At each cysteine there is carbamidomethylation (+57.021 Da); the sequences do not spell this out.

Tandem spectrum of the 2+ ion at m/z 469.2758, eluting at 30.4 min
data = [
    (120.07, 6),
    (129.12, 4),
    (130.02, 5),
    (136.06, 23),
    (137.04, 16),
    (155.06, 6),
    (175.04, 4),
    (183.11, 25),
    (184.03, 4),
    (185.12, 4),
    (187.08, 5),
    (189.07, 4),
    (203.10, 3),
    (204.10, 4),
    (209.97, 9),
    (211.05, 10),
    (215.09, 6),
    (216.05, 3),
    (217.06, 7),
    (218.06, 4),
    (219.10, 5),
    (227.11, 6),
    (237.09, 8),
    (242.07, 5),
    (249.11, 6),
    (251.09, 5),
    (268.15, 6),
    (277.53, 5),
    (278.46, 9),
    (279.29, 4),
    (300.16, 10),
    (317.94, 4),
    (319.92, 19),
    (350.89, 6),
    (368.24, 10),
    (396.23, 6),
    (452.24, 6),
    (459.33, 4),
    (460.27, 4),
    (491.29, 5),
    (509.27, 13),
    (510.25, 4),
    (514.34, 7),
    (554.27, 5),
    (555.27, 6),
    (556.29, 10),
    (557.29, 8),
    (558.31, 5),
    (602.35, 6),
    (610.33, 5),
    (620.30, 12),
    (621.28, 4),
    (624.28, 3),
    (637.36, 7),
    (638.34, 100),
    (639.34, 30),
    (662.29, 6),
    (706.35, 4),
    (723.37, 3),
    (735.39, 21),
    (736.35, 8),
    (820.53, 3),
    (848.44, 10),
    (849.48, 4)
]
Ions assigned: y2 +IA at 203.10, y3 +P at 300.16, b4 at 396.23, b5 +L at 509.27, b6 +E at 638.34, b6(2+) at 319.92, b7 +P at 735.39, b8 +I at 848.44, y2-H2O at 185.12, b5-H2O at 491.29, b6-H2O at 620.30, a6 at 610.33, a4 or b7(2+) at 368.24, b5 isotope at 510.25, b6 isotope at 639.34, b7 isotope at 736.35, b8 isotope at 849.48
Matches:
1) K(+8.01)GTTLEPIA	99%
PTMs: a heavy SILAC label on K1
Elemental formula: C35[13C]6H72N8[15N]2O14
Bonds covered: 5 of 8
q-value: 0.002
Protein match: Eukaryotic translation initiation factor 2 subunit gamma (GCD11, P32481)
Residues: 519-527
Species: Saccharomyces cerevisiae

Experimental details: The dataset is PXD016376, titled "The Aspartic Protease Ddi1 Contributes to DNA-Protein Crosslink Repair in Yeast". Sample origin: Saccharomyces cerevisiae. Recorded for this sample: material: chromatin fraction. Digestion: trypsin. Mass spectrometer Orbitrap Fusion, fragmentation HCD. Low-resolution MS/MS; allow 0.5 m/z on fragment masses.